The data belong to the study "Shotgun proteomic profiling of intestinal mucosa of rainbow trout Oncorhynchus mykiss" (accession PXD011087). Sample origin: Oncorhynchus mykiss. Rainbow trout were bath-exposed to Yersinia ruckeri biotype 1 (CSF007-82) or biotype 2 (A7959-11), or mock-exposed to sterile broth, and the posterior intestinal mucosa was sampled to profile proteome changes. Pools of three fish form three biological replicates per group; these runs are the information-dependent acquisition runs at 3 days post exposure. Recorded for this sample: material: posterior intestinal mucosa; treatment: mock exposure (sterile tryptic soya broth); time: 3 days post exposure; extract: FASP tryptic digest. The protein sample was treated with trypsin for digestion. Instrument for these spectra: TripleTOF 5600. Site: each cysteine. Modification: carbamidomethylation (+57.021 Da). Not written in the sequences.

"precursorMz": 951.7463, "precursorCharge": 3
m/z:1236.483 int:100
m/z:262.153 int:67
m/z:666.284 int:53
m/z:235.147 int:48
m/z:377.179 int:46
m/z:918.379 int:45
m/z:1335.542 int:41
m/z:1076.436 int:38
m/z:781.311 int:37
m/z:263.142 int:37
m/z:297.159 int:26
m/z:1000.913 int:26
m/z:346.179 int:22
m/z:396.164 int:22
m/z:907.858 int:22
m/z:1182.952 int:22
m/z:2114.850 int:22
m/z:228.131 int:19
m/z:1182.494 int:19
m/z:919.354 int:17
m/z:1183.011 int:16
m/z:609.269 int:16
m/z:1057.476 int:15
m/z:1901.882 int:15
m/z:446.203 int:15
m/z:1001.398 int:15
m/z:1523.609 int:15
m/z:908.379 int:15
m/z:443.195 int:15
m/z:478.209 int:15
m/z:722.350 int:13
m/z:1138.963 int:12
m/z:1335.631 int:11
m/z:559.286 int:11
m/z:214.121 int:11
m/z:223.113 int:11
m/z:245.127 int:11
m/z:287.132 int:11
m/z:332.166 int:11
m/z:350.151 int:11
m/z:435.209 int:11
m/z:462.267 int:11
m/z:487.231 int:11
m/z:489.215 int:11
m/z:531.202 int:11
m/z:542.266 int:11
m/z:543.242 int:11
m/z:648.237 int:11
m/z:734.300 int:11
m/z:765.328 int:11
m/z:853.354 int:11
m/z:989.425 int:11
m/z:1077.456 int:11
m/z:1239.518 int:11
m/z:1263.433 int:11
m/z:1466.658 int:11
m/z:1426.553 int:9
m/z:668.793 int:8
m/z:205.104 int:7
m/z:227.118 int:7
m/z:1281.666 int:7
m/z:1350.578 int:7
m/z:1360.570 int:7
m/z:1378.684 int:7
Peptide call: YVNLSYIGEGAYGMVCSAHDGMTDSR, very strong
Elemental formula: C120H181N33O42S3
Precursor mass error: -1.2 ppm
Bonds covered: 16 of 25
Observed mass: 2852.217 Da
Order taken from the database: Y1-V2, Y6-I7, G8-E9, G10-Y12, G13-M14, M22-D24, S25-R26
Peak labels: 1236.48 (y(11)); 262.15 (y(2)); 666.28 (y(6)); 235.15 (a(2)); 377.18 (b(3)); 918.38 (y(8)); 1335.54 (y(12)); 1076.44 (y(10)); 781.31 (y(7)); 263.14 (b(2)); 1000.91 (y(19)(2+)); 907.86 (y(17)(2+)); 1182.49 (y(22)(2+)); 609.27 (y(5)); 1523.61 (y(14)); 722.35 (b(6)-H2O); 1138.96 (y(21)(2+)); 559.29 (b(5)-H2O); 214.12 (internal-VN); 245.13 (b(2)-H2O); 989.43 (y(9))